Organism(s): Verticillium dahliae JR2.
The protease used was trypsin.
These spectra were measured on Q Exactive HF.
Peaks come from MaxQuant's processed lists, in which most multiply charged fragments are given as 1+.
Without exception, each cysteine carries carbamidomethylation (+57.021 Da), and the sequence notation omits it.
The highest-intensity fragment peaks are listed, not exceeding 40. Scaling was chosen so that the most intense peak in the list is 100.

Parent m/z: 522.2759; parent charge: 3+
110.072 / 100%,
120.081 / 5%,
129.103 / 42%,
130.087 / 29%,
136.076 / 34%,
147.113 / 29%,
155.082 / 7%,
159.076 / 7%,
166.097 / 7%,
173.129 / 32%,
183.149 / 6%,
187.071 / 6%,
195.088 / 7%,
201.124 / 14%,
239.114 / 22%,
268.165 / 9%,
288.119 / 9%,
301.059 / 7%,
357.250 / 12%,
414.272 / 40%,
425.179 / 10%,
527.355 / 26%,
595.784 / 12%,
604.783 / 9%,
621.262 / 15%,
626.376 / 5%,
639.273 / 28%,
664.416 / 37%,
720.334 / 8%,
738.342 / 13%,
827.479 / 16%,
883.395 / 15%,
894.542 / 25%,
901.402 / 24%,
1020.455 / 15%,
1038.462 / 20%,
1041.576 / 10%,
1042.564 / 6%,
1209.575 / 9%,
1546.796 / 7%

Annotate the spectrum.
y1 (147.113), y3 (357.250), y4 (414.272), y5 (527.355), y6 (664.416), y7 (827.479), y9 (1041.576), b2 (239.114), b4 (425.179), b6 (639.273), b7 (738.342), b8 (901.402), b9 (1038.462), b11++ (604.783), y1-H2O (129.103), y1-NH3 (130.087), b6-H2O (621.262), b7-H2O (720.334), b8-H2O (883.395), b9-H2O (1020.455), b11-H2O++ (595.784), int. GP (155.082), int. TG (159.076), int. GE (187.071), int. IGP (268.165), int. TGE (288.119), immonium H (110.072), immonium Y (136.076)

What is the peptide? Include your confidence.
1. HTGEVDVYHIGPLK (confident)

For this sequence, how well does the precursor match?
Expected m/z 522.2755; deviation +0.8 ppm.